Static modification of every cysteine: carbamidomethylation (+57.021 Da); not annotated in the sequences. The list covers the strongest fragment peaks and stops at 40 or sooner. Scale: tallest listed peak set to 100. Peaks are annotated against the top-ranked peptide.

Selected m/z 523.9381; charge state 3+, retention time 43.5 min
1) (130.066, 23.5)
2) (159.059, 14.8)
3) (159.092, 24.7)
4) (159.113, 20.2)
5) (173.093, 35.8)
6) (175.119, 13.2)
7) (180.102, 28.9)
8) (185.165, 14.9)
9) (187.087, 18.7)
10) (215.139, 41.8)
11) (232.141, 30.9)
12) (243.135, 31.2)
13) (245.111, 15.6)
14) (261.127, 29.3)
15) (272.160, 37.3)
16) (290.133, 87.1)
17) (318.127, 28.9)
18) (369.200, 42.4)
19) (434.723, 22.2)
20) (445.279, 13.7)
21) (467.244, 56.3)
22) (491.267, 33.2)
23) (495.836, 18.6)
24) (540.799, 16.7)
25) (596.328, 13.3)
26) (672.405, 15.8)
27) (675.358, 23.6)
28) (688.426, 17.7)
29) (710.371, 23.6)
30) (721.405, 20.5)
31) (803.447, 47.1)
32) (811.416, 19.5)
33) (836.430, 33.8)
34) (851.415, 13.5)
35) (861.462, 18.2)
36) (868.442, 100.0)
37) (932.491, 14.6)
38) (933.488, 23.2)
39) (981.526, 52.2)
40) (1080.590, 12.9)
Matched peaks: imm W = 159.092, internal-TA = 173.093, y1 = 175.119, y2 = 232.141, internal-TAV = 272.160, a2 = 290.133, b2 = 318.127, y3 = 369.200, y8++ = 434.723, y9++ = 491.267, y10++ = 540.799, y5 = 596.328, y6 = 710.371, y7 = 811.416, y8-NH3 = 851.415, y8 = 868.442, y9 = 981.526, y10 = 1080.590
Sequences that fit:
1. MWTAVIGTNNIHGR (0.99)
Chemical formula: C68H108N22O19S | Precursor mass error: +2.7 ppm | Explained intensity: 53% | Bond coverage: 10 of 13 | Protein: Transmembrane protease serine 12 (TMPRSS12, Q86WS5) | Observed mass: 1568.792 Da

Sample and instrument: The analysed material came from Homo sapiens. Fragmented using HCD.